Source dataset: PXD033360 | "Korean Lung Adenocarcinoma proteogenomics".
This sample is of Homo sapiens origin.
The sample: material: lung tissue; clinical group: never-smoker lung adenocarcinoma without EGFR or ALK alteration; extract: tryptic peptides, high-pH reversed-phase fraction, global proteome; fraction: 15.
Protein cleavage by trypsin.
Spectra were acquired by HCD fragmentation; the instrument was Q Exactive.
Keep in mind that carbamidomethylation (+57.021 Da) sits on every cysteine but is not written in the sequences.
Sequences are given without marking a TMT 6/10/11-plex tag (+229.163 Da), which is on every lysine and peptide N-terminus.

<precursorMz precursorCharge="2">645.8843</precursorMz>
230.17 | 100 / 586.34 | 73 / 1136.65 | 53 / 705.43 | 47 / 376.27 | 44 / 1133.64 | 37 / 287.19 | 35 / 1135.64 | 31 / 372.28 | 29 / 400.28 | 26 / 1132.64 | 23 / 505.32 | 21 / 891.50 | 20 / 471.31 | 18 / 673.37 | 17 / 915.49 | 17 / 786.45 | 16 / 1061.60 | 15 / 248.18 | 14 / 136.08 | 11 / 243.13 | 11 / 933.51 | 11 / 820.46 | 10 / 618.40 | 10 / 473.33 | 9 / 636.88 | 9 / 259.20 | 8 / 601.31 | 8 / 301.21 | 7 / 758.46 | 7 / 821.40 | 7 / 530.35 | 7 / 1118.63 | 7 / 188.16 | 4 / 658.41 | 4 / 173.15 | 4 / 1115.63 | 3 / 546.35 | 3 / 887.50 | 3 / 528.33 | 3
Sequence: GIADSLEK (confident)
Chemical formula: C51[13C]8H101N11[15N]2O18
Error: -4.3 ppm
Matched intensity: 67%
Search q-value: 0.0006
Protein: Nesprin-1 (SYNE1, Q8NF91)
Neutral mass: 1289.754 Da
Peak assignments:
| m/z | ion |
|---|---|
| 230.17 | intact tag |
| 243.13 | internal LE |
| 259.20 | a1 |
| 287.19 | b1 |
| 372.28 | a2 |
| 376.27 | y1 |
| 400.28 | b2 |
| 471.31 | b3 |
| 505.32 | y2 |
| 586.34 | b4 |
| 618.40 | y3 |
| 636.88 | prec-H2O^2+ |
| 673.37 | b5 |
| 705.43 | y4 |
| 758.46 | a6 |
| 786.45 | b6 |
| 820.46 | y5 |
| 887.50 | a7 |
| 891.50 | y6 |
| 915.49 | b7 |